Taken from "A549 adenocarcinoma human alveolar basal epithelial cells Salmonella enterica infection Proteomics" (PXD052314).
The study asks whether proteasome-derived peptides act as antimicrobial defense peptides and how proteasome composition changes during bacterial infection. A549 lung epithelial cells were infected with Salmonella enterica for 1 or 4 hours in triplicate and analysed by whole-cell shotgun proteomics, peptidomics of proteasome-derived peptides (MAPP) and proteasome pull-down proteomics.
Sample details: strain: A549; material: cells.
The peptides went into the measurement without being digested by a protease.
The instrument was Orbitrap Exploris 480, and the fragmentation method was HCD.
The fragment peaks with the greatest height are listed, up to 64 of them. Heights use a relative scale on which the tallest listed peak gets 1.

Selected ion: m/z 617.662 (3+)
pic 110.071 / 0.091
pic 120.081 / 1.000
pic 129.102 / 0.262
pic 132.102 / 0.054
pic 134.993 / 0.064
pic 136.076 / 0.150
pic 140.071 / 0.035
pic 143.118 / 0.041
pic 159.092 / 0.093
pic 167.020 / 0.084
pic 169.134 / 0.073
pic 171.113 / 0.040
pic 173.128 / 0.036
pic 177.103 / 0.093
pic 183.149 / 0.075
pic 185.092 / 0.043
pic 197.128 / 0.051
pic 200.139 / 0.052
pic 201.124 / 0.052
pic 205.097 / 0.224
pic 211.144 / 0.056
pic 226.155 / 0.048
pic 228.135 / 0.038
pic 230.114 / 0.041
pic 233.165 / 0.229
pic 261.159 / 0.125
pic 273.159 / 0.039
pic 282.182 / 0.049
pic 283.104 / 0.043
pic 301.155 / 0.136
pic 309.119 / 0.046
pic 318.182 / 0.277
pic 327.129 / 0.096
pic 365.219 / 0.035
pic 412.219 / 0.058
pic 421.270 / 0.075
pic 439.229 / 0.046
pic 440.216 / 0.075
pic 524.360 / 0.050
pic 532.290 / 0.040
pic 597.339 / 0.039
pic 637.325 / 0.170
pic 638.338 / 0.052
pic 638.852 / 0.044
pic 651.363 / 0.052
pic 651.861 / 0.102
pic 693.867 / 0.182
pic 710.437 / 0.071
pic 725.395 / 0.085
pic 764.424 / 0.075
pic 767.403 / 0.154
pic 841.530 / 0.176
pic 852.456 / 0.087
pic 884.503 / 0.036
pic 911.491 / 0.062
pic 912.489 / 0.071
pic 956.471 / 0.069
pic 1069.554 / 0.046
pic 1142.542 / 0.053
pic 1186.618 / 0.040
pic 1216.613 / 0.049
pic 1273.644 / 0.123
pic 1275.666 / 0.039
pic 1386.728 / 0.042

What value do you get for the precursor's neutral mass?
Using (m/z − 1.00728) × 3, the mass is 1849.964 Da.

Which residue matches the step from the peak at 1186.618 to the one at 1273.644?
A residue mass of 87.032, that of serine (S), matches the observed gap of 87.026.

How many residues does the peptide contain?
Number of residues: 16.

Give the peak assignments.
120.08 -> Imm-F, 318.18 -> b3+, 233.17 -> LF-CO internal, 205.10 -> b2+, 693.87 -> y12++, 841.53 -> y7+, 637.33 -> y11++, 767.40 -> b14++, 261.16 -> LF internal, 1273.64 -> y11+, 159.09 -> Imm-W, 177.10 -> a2+, 852.46 -> y15++, 421.27 -> y7++, 710.44 -> PKKGIW internal, 132.10 -> y1+, 201.12 -> LS internal, 524.36 -> PKKGI internal, 226.16 -> PK internal, 1386.73 -> y12+, 143.12 -> GL-CO internal, 1186.62 -> y10+, 171.11 -> GL internal, 173.13 -> LS-CO internal

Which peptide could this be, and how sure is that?
FGLFLSDDDPKKGIWL (confidence 0.99)

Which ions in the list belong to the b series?
b2, b3 and b14.